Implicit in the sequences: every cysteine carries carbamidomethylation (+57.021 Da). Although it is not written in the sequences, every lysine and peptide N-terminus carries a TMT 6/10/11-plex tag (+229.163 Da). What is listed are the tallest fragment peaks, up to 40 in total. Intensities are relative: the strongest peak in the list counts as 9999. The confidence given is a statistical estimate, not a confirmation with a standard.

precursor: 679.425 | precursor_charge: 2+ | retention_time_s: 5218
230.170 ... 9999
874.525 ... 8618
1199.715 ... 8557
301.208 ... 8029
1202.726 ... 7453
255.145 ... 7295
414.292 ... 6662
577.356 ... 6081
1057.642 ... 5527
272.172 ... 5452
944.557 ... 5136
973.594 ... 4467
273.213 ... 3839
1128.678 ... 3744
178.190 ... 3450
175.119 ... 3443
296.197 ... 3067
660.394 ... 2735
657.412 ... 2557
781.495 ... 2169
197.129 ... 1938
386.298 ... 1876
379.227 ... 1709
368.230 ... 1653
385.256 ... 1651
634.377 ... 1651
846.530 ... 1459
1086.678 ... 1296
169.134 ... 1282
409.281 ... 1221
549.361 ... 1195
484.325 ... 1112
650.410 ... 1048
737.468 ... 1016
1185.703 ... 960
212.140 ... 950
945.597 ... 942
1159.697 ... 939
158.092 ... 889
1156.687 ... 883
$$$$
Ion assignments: 175.119: y(1) +R; 272.172: y(2) +P; 385.256: y(3) +L; 484.325: y(4) +V; 781.495: y(7) +TPV; 944.557: y(8) +Y; 1057.642: y(9) +L; 301.208: b(1) +A; 414.292: b(2) +L; 577.356: b(3) +Y; 874.525: b(6) +TPV; 973.594: b(7) +V; 1086.678: b(8) +L; 158.092: y(1)-17; 255.145: y(2)-17; 368.230: y(3)-17; 660.394: b(4)-18; 273.213: a(1); 386.298: a(2); 549.361: a(3); 846.530: a(6); 945.597: a(7); 169.134: PV-28 internal; 197.129: PV internal; 296.197: PVV internal; 409.281: PVVL internal; 230.170: whole tag
Best candidate: ALYTPVVLPR, 0.99
Modifications: only the fixed ones; Elemental formula: C62[13C]4H109N14[15N]O15; Calculated monoisotopic mass: 1356.8332 Da; Backbone bonds with an ion: 7 of 9; Taxon: Homo sapiens; Precursor neutral mass: 1356.835 Da; Termini: one end was not made by the enzyme; Order not fixed by the main ion series: T4-V6

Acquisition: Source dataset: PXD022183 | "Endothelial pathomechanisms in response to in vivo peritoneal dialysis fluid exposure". Sample from Homo sapiens. The proteins were cleaved with trypsin. Instrument used: Q Exactive. Fragmentation used: HCD.